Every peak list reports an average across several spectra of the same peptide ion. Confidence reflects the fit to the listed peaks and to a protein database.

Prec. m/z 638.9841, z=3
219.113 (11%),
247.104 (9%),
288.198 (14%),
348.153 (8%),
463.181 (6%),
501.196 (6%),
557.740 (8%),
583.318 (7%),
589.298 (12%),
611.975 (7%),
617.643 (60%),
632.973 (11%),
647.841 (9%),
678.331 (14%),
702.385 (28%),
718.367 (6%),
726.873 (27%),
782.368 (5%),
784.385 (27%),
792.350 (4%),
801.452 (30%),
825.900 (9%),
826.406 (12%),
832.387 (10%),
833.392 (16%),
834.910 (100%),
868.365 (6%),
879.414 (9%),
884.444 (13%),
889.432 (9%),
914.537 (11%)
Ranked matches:
1. M[Oxidation]VTDGTENHLVLWDLR	99%
Mods: oxidation on M1; Share of listed intensity explained: 84%; Bonds covered: 11 of 15; Residues the ladder does not order: G5-T6, N8-H9, W13-D14, L15-R16
Interpreted peaks:
219.113  a2
247.104  b2
288.198  y2
348.153  b3
463.181  b4
501.196  b9²⁺
557.740  b10²⁺
583.318  y9²⁺
589.298  y4
617.643  prec-CH4SO³⁺
632.973  prec-H2O³⁺
647.841  y10²⁺
702.385  y5
718.367  y12-NH3²⁺
726.873  y12²⁺
784.385  y13²⁺
801.452  y6
825.900  y14-H2O²⁺
826.406  y14-NH3²⁺
834.910  y14²⁺
884.444  y15²⁺
914.537  y7

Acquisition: The sample under study is from Zea mays. MS/MS fragmentation: CID.